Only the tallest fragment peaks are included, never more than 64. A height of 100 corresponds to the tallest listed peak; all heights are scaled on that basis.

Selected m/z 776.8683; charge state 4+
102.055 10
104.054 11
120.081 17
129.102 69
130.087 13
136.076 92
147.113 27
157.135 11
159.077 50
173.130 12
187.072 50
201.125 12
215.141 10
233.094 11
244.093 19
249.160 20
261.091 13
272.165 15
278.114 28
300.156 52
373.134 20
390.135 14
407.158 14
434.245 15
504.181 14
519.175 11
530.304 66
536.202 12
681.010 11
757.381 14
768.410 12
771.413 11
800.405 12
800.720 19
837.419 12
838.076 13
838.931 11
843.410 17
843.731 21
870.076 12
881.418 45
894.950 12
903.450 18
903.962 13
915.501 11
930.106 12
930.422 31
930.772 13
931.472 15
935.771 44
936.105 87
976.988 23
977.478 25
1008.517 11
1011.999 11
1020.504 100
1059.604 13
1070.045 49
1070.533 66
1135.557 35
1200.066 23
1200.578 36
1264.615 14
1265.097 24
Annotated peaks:
* 102.055 = imm E
* 104.054 = imm M
* 120.081 = imm F
* 129.102 = y(1)-H2O+
* 130.087 = y(1)-NH3+
* 136.076 = imm Y
* 147.113 = y(1)+
* 159.077 = a(2)+
* 187.072 = b(2)+
* 244.093 = NE internal
* 261.091 = EM internal
* 272.165 = a(3)+
* 278.114 = YN internal
* 300.156 = b(3)+
* 373.134 = NEE internal
* 390.135 = EEM internal
* 407.158 = YNE internal
* 434.245 = y(4)+
* 504.181 = NEEM internal
* 530.304 = y(9)++
* 536.202 = YNEE internal
* 757.381 = y(19)+++
* 838.931 = y(14)++
* 843.410 = y(21)+++
* 881.418 = y(22)+++
* 903.450 = y(15)++
* 935.771 = y(23)+++
* 936.105 = y(23)+++ isotope
* 976.988 = y(16)++
* 1011.999 = y(17)-NH3++
* 1020.504 = y(17)++
* 1059.604 = y(9)+
* 1070.045 = y(18)++
* 1135.557 = y(19)++
* 1200.066 = y(20)++
* 1200.578 = y(20)++ isotope
* 1264.615 = y(21)++
Ranked matches:
1. DAIYNEEMVSFENKEMDQREIVGMVK (prob. 0.99)
PTMs: none
Chemical formula: C132H210N34O46S3
Calculated monoisotopic mass: 3103.4301 Da
Matched intensity: 72%
Protein's organism: Methanococcus maripaludis
Neutral mass: 3103.444 Da

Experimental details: Species in the dataset: Nitratidesulfovibrio vulgaris str. Hildenborough and Methanococcus maripaludis S2. Cleavage enzyme: trypsin. The peptide ions were fragmented by HCD; the mass spectrometer was Orbitrap Exploris 480.